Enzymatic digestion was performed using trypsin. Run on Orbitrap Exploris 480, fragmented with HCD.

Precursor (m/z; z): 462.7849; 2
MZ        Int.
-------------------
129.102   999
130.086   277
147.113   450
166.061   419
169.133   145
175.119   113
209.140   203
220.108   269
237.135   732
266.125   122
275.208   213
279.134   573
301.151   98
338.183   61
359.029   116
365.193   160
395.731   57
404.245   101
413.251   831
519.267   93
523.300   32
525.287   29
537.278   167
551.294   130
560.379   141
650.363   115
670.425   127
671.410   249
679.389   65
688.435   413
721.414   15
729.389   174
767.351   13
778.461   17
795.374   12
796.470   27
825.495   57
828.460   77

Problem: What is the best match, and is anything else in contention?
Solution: VHQTAIKK [0.99]

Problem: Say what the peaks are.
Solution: y1 at 147.11; y2 at 275.21; y5 at 560.38; y6 at 688.44; y7 at 825.50; y7^2 at 413.25; b2 at 237.14; b3 at 365.19; b5 at 537.28; b6 at 650.36; b7 at 778.46; y1-H2O at 129.10; y1-NH3 at 130.09; y6-H2O at 670.43; y6-NH3 at 671.41; y7-H2O^2 at 404.25; b5-H2O at 519.27; a2 at 209.14; internal HQ at 266.13; internal QTA at 301.15

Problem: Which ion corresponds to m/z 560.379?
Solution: What appears at m/z 560.379 is y5, namely the last 5 residues (TAIKK), charge 1+.